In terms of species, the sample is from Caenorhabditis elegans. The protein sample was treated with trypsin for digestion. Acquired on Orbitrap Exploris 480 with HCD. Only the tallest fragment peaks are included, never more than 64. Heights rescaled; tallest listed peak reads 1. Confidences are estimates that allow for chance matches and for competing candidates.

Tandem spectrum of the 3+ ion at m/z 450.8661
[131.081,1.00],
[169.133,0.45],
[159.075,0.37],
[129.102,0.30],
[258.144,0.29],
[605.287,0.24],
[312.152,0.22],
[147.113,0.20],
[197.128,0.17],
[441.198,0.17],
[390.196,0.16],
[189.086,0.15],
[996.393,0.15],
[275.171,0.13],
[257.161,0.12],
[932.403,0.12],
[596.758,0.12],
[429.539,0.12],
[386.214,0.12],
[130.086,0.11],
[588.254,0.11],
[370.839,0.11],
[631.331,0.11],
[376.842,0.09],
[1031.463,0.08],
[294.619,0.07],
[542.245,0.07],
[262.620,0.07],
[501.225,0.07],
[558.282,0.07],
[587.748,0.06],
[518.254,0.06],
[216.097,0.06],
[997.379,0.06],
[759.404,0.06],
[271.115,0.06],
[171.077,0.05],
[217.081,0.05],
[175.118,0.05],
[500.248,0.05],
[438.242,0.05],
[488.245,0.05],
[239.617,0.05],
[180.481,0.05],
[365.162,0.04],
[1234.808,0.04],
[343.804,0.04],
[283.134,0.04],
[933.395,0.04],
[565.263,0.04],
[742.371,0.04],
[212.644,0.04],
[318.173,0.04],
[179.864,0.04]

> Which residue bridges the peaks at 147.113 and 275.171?
With a residue mass of 128.059, glutamine (Q) matches the gap of 128.058.

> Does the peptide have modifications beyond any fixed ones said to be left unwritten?
Yes. Modification entry: oxidation on M7.

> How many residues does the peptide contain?
Residues: 12.

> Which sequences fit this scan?
1. SAPVDEM[+15.9949]SQDQK (confident)

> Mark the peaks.
131.08 [a2] | 169.13 [internal PV-CO] | 159.08 [b2] | 129.10 [y1-H2O] | 258.14 [y2-NH3] | 605.29 [y5] | 312.15 [internal PVD] | 147.11 [y1] | 197.13 [internal PV] | 441.20 [internal PVDE] | 390.20 [y3] | 996.39 [y8] | 275.17 [y2] | 257.16 [y2-H2O] | 596.76 [y10²⁺] | 130.09 [y1-NH3] | 588.25 [y5-NH3] | 1031.46 [y9-CH4SO] | 501.23 [y4-NH3] | 587.75 [y10-H2O²⁺] | 518.25 [y4] | 216.10 [internal SQ] | 500.25 [y4-H2O]